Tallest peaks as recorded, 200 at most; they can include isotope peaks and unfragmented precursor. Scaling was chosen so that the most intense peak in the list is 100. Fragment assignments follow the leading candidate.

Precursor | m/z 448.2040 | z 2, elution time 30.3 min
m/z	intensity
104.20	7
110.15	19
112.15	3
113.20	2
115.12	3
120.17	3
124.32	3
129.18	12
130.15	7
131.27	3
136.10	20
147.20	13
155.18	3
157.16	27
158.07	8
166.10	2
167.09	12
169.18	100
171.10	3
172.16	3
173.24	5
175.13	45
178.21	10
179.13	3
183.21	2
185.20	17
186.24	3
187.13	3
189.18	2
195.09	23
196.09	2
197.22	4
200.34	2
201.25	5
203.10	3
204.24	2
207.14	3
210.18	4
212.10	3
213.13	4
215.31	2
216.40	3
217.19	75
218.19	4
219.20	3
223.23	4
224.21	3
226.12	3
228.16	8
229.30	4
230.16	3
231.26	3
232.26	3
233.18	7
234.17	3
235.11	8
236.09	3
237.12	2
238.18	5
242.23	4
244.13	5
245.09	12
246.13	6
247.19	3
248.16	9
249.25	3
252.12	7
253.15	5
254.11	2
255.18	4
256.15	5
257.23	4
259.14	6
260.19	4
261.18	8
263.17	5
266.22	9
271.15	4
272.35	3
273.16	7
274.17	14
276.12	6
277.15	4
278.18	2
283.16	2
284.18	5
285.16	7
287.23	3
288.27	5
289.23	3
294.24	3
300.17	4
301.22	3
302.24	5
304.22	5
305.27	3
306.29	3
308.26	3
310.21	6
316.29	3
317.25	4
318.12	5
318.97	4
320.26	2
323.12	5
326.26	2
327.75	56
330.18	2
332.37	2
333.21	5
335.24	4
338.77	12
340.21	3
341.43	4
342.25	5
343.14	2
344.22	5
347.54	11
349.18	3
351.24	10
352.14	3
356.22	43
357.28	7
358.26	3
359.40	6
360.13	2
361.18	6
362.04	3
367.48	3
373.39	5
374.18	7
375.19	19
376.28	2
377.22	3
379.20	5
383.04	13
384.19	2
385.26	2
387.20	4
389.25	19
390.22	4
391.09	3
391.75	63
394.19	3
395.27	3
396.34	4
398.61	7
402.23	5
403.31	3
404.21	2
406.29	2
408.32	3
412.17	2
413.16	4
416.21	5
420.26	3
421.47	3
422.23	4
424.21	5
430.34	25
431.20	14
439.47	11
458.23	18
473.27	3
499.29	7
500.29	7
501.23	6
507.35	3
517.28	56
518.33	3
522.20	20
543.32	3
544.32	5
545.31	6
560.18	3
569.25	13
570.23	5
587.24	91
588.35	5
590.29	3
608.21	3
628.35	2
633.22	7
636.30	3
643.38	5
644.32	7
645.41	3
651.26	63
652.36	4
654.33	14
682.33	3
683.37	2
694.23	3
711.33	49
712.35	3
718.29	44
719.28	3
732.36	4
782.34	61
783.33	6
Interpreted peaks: y1 +R 175.13, y3 +AE 375.19, y4 +M(ox) 522.20, y5 +E 651.26, y6 +M 782.34, y6^2 391.75, b2 +LM 245.09, b3 +E 374.18, y1-H2O 157.16, b3-H2O 356.22, a2 217.19, prec-H2O^2 439.47, b3-H2O M+1 357.28, y3 M+1 376.28, y5 M+1 652.36, y6 M+1 783.33
Interpretation: LMEM(ox)AER, 99%
Modifications: oxidation on M4 | Theoretical neutral mass: 894.3939 Da | Cleavages seen: 5 of 6 | Order taken from the database: A5-E6

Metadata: The sample was prepared from Salmonella phage SPN3US. Sample details: material: cells; medium: M9CA medium with glucose. The protease here was trypsin. Data were collected on Orbitrap Fusion Lumos. Fragments were measured at unit resolution, so match them within 0.5 m/z.